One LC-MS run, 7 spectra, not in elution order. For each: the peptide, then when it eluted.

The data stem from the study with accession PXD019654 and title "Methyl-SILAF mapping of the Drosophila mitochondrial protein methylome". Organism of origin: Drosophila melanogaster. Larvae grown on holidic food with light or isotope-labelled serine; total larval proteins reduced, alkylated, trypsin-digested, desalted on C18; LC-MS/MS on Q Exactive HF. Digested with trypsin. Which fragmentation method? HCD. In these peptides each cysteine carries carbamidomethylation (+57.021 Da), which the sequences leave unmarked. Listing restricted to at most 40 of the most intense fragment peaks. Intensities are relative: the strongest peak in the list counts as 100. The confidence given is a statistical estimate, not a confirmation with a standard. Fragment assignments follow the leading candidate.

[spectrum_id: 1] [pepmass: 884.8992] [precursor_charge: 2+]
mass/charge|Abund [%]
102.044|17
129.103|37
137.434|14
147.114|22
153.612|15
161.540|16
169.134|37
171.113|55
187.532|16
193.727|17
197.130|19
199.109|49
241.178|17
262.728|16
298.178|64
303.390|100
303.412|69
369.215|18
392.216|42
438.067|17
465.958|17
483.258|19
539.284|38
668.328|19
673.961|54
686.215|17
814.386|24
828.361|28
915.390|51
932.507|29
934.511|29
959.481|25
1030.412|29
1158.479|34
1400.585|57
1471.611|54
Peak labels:
b3	298.178
y12	1400.585
a2	171.113
y13	1471.611
y8	915.390
b2	199.109
y4	392.216
y5	539.284
int. PV-CO	169.134
y1-H2O	129.103
y10	1158.479
y9	1030.412
y7	828.361
y1	147.114
b5	483.258
int. PV	197.130
y6	668.328
b4	369.215
Top candidate: TPVANQQDSCEFGSTK, probability 99%
RT: 60.7 min

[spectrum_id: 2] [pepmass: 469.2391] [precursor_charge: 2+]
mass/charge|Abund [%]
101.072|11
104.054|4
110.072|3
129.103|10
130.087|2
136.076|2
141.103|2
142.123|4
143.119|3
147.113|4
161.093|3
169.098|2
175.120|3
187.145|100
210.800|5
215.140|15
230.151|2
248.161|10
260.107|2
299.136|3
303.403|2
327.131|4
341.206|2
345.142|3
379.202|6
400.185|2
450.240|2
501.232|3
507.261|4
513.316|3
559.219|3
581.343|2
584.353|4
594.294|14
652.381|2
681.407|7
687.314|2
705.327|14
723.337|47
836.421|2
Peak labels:
a2	187.145
y7	723.337
b2	215.140
y7-H2O	705.327
y6	594.294
y1-H2O	129.103
y2	248.161
y3	379.202
y5	507.261
y1	147.113
M immonium	104.054
int. ESGA	345.142
y2-H2O	230.151
int. GAM	260.107
y8	836.421
y1-NH3	130.087
y4	450.240
Top candidate: TIESGAMTK, probability 99%
RT: 48.9 min

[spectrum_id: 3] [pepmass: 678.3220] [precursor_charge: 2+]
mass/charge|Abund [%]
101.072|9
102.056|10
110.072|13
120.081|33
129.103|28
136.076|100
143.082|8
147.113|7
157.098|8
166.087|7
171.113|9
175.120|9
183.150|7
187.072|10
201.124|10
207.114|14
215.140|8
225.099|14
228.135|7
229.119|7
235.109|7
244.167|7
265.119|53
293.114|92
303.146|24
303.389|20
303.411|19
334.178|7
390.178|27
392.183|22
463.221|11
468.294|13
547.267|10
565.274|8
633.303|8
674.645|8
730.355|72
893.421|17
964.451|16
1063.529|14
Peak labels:
Y immonium	136.076
b2	293.114
y7	730.355
a2	265.119
F immonium	120.081
int. GV-CO	129.103
y3	390.178
y2	303.146
b3	392.183
y8	893.421
y9	964.451
int. SH	225.099
y10	1063.529
int. AY-CO	207.114
H immonium	110.072
b4	463.221
E immonium	102.056
int. EV-CO	201.124
int. VA	171.113
int. PSGVSH	565.274
int. GV	157.098
y6	633.303
int. VAY	334.178
y1	166.087
int. AY	235.109
int. EV	229.119
Top candidate: YEVAYPSGVSHF, probability 99%
RT: 98.6 min

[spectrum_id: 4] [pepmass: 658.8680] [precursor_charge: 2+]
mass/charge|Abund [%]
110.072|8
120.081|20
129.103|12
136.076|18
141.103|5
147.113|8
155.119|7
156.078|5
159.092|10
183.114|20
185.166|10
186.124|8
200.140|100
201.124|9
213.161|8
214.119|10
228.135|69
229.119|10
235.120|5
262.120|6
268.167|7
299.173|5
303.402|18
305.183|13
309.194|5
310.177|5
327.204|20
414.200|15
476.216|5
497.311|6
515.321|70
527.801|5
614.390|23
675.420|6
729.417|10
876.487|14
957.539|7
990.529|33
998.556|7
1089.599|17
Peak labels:
a2	200.140
y5	515.321
b2	228.135
y9	990.529
y6	614.390
b3	327.204
F immonium	120.081
y10	1089.599
y8	876.487
y3	305.183
y1-H2O	129.103
int. VN	214.119
y7	729.417
int. LV-CO	185.166
int. VN-CO	186.124
y1	147.113
int. LV	213.161
int. PIG	268.167
y5-H2O	497.311
int. NF	262.120
b3-H2O	309.194
b3-NH3	310.177
int. VNFD	476.216
Top candidate: NLVNFDVPIGTK, probability 99%
RT: 113.5 min

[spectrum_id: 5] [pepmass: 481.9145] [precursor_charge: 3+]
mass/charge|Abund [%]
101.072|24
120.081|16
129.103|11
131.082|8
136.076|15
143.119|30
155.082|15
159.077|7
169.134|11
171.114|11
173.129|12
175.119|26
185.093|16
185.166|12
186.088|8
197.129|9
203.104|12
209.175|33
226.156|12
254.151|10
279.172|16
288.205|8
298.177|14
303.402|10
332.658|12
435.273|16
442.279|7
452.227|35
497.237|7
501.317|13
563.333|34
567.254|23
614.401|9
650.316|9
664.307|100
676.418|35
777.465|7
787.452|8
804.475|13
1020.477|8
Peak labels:
y5	664.307
y3	452.227
a2	143.119
y1	175.119
y4	567.254
Y immonium	136.076
y5^2+	332.658
b2	171.114
int. VGP	254.151
b7-NH3	650.316
y8	1020.477
Top candidate: AVGPVENLPDYNR, probability 99%
RT: 84.7 min

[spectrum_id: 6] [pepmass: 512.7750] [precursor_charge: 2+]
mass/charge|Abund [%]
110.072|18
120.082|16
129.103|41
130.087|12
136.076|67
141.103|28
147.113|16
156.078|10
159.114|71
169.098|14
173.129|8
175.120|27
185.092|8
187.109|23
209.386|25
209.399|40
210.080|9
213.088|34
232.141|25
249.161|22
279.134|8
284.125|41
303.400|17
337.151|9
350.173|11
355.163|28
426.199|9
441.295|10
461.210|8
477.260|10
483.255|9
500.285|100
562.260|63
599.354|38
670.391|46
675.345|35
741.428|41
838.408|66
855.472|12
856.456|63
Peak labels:
y4	500.285
y8	856.456
y6	670.391
b3	284.125
y7	741.428
y5	599.354
int. PN[+0.9840]	213.088
a2	141.103
b4	355.163
y1	175.120
b2	169.098
y9^2+	477.260
y4-NH3	483.255
b5	426.199
b4-H2O	337.151
int. PN[+0.9840]-CO	185.092
Top candidate: APN[+0.9840]AAVPVER, probability 99%
RT: 58.5 min

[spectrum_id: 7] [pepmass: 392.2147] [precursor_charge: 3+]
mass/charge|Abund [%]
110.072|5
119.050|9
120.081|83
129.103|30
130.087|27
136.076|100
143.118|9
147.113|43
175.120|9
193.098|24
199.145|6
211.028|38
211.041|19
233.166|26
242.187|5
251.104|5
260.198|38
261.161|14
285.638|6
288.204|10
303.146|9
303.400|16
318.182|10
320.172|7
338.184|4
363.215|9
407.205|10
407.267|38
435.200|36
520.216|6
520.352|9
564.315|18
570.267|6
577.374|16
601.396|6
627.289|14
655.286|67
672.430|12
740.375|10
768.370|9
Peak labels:
Y immonium	136.076
F immonium	120.081
b5	655.286
y1	147.113
y3	407.267
y2	260.198
b3	435.200
y1-H2O	129.103
y1-NH3	130.087
int. LF-CO	233.166
y5	577.374
a5	627.289
int. LF	261.161
a6	740.375
int. GLF	318.182
a3	407.205
b6	768.370
b2-NH3	303.146
y4	520.352
b2	320.172
y2-H2O	242.187
Top candidate: YRDYGLFLK, probability 99%
RT: 95.1 min